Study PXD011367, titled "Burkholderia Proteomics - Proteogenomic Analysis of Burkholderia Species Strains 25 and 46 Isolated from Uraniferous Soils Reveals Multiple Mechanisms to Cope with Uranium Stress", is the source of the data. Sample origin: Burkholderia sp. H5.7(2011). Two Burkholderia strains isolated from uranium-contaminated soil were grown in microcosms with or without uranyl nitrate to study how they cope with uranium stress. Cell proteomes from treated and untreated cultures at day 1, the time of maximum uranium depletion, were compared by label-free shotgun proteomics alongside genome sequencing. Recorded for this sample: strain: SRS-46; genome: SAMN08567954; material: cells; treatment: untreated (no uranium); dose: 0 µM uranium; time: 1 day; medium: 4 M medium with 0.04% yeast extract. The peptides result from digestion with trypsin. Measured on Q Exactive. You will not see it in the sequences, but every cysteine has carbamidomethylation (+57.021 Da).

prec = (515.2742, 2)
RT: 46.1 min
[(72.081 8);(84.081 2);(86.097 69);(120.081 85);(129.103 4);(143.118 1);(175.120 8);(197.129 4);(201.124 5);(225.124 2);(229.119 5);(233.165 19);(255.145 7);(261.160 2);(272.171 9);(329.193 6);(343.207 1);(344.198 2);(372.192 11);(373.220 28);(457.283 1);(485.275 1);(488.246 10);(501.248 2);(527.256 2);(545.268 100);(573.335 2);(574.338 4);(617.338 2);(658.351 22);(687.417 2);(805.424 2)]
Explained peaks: 86.097 -> imm(L/I), 120.081 -> imm(F), 175.120 -> y1, 197.129 -> a2, 225.124 -> b2, 233.165 -> int. LF-CO, 255.145 -> y2-NH3, 261.160 -> int. LF, 272.171 -> y2, 344.198 -> a3, 372.192 -> b3, 373.220 -> y3, 457.283 -> a4, 485.275 -> b4, 488.246 -> y4, 527.256 -> y5-H2O, 545.268 -> y5, 658.351 -> y6, 805.424 -> y7
Best match: (pyro)-QLFIGDTPR (firm)
PTMs: cyclisation to pyroglutamate on the N-terminus | Molecular formula: C47H72N12O14 | Precursor mass error: +4.6 ppm | Intensity explained: 90% | Backbone bonds with an ion: 7 of 8 | Precursor neutral mass: 1028.534 Da